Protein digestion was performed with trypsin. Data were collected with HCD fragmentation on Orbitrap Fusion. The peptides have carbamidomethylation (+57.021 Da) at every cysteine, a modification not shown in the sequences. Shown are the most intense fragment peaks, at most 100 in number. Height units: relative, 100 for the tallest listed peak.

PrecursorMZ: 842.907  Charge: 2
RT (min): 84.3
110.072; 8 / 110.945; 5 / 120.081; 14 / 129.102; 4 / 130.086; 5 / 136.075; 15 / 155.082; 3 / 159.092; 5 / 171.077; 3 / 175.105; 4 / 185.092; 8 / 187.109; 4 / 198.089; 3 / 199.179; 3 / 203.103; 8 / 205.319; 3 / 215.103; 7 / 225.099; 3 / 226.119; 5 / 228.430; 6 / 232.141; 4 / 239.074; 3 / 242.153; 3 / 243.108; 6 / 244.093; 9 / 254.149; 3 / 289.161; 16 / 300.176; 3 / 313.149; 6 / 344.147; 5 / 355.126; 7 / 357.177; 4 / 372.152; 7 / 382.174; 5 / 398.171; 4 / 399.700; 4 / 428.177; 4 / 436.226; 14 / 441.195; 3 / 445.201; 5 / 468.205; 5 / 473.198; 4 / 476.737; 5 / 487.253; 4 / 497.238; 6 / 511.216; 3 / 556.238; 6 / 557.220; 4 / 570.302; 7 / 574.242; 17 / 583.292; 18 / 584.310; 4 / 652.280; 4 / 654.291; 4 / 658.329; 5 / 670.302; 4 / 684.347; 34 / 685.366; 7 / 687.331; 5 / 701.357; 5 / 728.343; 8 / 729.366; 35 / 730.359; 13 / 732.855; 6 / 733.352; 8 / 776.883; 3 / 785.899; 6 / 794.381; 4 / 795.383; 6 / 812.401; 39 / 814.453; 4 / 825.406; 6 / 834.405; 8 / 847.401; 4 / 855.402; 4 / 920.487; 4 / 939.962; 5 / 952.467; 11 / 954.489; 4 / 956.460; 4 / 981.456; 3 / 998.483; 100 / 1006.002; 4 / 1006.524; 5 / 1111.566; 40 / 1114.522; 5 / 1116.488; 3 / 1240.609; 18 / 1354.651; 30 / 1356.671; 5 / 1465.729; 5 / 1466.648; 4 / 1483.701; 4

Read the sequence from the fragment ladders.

Charge 2+ and m/z 842.907 put the neutral mass of the precursor at 1683.799 Da.

y ions: C-terminus first, starting mass water plus a proton (19.018):
y2 232.141: +213.123 = possibly G + R, or N + V (order not shown)
y3 289.161: +57.020 = G
y4 436.226: +147.065 = F
y5 583.292: +147.066 = F
y6 684.347: +101.055 = T
y7 812.401: +128.054 = Q
y8 998.483: +186.082 = W
y9 1111.566: +113.083 = L/I
y10 1240.609: +129.043 = E
y11 1354.651: +114.042 = N
Interval from the last y ion to the full peptide (MH+): 330.16 = an unassigned stretch

Start at 1.007 (a proton) and follow the b series from the N-terminus:
b2 203.103: +202.096 = possibly A + M, or T + T (order not shown)
b4 445.201: +242.098 = possibly N + Q (order not shown)
b5 574.242: +129.041 = E
b6 687.331: +113.089 = L/I

The complement of y 1354.651 lies 128.06 from b 203.103: Q

Together the steps give <gap 202.096>QNELWQTFFG<gap 213.123>, with each open stretch written as its mass. Each L may be isoleucine.

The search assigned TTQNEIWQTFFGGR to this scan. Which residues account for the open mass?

The gap of 202.096 is TT, calculated 202.095.
The gap of 213.123 is GR, calculated 213.123.
Total: 1683.801 Da calculated, 1683.799 Da from the precursor.

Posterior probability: 0.99
Peak labels: 232.141 -> y2+, 289.161 -> y3+, 436.226 -> y4+, 583.292 -> y5+, 684.347 -> y6+, 812.401 -> y7+, 998.483 -> y8+, 1111.566 -> y9+, 1240.609 -> y10+, 1354.651 -> y11+, 203.103 -> b2+, 445.201 -> b4+, 574.242 -> b5+, 687.331 -> b6+, 794.381 -> y7-H2O+, 795.383 -> y7-NH3+, 981.456 -> y8-NH3+, 732.855 -> y12-H2O++, 733.352 -> y12-NH3++, 185.092 -> b2-H2O+, 313.149 -> b3-H2O+, 428.177 -> b4-NH3+, 556.238 -> b5-H2O+, 557.220 -> b5-NH3+, 670.302 -> b6-NH3+, 855.402 -> b7-H2O+, 175.105 -> a2+, 834.405 -> precursor-NH3++, 243.108 -> QN internal, 244.093 -> NE internal, 357.177 -> NEI internal, 372.152 -> QNE internal, 473.198 -> TQNE internal, 120.081 -> imm(F), 159.092 -> imm(W)